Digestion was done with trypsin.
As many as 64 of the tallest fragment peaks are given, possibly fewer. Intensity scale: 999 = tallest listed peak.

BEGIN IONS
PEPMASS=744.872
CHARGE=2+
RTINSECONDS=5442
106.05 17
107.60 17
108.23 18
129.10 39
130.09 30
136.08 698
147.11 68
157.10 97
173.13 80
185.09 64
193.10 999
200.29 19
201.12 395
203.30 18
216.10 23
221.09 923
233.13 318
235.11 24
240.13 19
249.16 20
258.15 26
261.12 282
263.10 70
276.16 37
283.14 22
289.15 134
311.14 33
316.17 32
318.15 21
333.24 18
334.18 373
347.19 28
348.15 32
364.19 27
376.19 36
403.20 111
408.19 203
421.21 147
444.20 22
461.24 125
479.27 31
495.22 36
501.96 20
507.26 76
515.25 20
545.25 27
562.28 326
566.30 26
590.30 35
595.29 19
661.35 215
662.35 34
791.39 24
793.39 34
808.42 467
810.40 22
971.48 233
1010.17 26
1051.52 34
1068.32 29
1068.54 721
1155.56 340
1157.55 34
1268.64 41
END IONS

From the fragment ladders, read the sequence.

With m/z 744.872 and charge 2+, the precursor has a neutral mass of 1487.729 Da.

From a start of water plus a proton (19.018), the y ions read from the C-terminal end:
y1 147.11: +128.09 = K
y2 276.16: +129.05 = E
y3 347.19: +71.03 = A
y4 461.24: +114.05 = N
y5 562.28: +101.04 = T
y6 661.35: +99.07 = V
y7 808.42: +147.07 = F
y8 971.48: +163.06 = Y
y9 1068.54: +97.06 = P
y10 1155.56: +87.02 = S
y11 1268.64: +113.08 = L/I
MH+ exceeds the last y ion by 220.10, corresponding to a mass that would fit G + Y

b ladder (N-terminus first), start = proton (1.007):
b2 221.09: +220.08 = a mass that would fit G + Y
b3 334.18: +113.09 = L/I
b4 421.21: +87.03 = S

Sequence with mass gaps: [gap 220.08]LSPYFVTNAEK. L stands for leucine or isoleucine, which have the same mass.

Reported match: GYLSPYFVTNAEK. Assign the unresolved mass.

220.08 = GY (calculated 220.085)
Peptide mass: 1487.730 Da (calculated).

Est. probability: 99%
Labelled peaks:
  129.10 y1-H2O
  130.09 y1-NH3
  136.08 immonium Y
  147.11 y1
  157.10 SP-CO internal
  173.13 LS-CO internal
  185.09 SP internal
  193.10 a2
  201.12 LS internal
  216.10 TN internal
  221.09 b2
  233.13 PY-CO internal
  258.15 y2-H2O
  261.12 PY internal
  276.16 y2
  283.14 YF-CO internal
  311.14 YF internal
  316.17 b3-H2O
  334.18 b3
  347.19 y3
  348.15 SPY internal
  364.19 YLS internal
  403.20 b4-H2O
  408.19 PYF internal
  421.21 b4
  444.20 y4-NH3
  461.24 y4
  495.22 SPYF internal
  507.26 PYFV internal
  545.25 y5-NH3
  562.28 y5
  661.35 y6
  791.39 y7-NH3
  808.42 y7
  971.48 y8
  1051.52 y9-NH3
  1068.54 y9
  1155.56 y10
  1268.64 y11